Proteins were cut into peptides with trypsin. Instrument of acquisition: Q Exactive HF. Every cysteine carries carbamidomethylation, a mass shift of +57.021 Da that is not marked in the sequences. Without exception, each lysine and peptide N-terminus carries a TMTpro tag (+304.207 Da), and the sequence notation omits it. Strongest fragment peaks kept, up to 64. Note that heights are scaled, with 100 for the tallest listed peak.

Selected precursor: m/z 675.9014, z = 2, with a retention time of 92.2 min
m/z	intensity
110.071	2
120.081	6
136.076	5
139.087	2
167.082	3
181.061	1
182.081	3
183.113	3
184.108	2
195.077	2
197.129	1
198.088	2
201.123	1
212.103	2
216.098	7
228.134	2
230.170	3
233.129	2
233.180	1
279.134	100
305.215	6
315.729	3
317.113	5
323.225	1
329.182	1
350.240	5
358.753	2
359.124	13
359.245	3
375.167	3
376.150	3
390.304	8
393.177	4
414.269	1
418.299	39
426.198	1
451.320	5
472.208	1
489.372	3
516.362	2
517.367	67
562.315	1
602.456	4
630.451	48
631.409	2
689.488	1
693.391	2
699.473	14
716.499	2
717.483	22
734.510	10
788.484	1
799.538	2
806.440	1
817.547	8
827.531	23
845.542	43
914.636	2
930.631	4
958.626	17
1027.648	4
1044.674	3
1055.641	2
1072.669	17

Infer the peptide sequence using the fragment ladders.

With m/z 675.9014 and charge 2+, the precursor has a neutral mass of 1349.788 Da.

y ions: C-terminus first, starting mass water plus a proton (19.018):
y1 182.081: +163.063 = Y
y2 279.134: +97.053 = P
y3 393.177: +114.043 = N
Step from the final y ion to the whole peptide (MH+): 957.62 = unidentified residues

With a proton (1.007) as the starting point, the b ladder from the N-terminus reads:
b1 418.299: +417.292 = L/I with the terminal +304.21
b2 517.367: +99.068 = V
b3 630.451: +113.084 = L/I
b4 717.483: +87.032 = S
b5 845.542: +128.059 = Q
b6 958.626: +113.084 = L/I
b7 1072.669: +114.043 = N
Remaining mass between the last b ion and MH+ - H2O: 260.12 = a mass that would fit L/I + M(+15.99), or P + Y

The match is the peptide IVISQLNPY. Its calculated mass is 1349.788 Da. The masses do not tell L from I, so that choice is not read from the ladders.

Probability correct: 99%
Marked peaks:
ion	m/z
imm. Y	136.076
y1	182.081
IS-H2O internal	183.113
NP-CO internal	184.108
SQ-H2O internal	198.088
IS internal	201.123
NP internal	212.103
SQ internal	216.098
LN internal	228.134
y2	279.134
whole tag	305.215
ISQ internal	329.182
y3-H2O	375.167
y3-NH3	376.150
a1	390.304
y3	393.177
b1	418.299
a2	489.372
b2	517.367
a3	602.456
b3	630.451
a4	689.488
b4-H2O	699.473
b4	717.483
a5	817.547
b5-H2O	827.531
b5	845.542
a6	930.631
b6	958.626
a7	1044.674
b7-NH3	1055.641
b7	1072.669